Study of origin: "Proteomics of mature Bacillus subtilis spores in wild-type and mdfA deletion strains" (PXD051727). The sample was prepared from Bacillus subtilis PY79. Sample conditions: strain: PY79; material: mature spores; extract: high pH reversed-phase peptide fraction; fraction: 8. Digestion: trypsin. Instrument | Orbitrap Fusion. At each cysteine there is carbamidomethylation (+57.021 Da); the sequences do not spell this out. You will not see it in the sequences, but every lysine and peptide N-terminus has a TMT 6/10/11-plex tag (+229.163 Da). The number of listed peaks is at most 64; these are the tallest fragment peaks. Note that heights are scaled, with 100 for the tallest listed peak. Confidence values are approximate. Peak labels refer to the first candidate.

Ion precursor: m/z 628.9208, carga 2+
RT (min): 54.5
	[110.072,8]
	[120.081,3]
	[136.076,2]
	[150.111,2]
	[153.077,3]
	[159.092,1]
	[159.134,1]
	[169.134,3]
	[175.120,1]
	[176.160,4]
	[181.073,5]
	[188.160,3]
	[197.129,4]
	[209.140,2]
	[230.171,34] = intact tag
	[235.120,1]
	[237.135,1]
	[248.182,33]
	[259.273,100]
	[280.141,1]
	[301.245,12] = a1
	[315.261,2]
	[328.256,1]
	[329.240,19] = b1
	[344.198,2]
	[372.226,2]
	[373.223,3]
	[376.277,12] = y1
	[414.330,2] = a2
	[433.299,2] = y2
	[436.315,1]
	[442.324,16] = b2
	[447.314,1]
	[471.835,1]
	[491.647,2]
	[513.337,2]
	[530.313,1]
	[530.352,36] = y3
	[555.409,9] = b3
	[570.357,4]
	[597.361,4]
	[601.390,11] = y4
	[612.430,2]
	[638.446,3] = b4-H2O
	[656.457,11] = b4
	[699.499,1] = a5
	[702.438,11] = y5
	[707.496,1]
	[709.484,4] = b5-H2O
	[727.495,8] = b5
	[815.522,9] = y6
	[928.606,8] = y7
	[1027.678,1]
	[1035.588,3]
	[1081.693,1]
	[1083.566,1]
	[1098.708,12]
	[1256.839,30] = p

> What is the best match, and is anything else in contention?
VILTAPGK
ID confidence: 99%

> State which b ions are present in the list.
b1, b2, b3, b4 and b5.

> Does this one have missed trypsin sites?
No missed cleavages.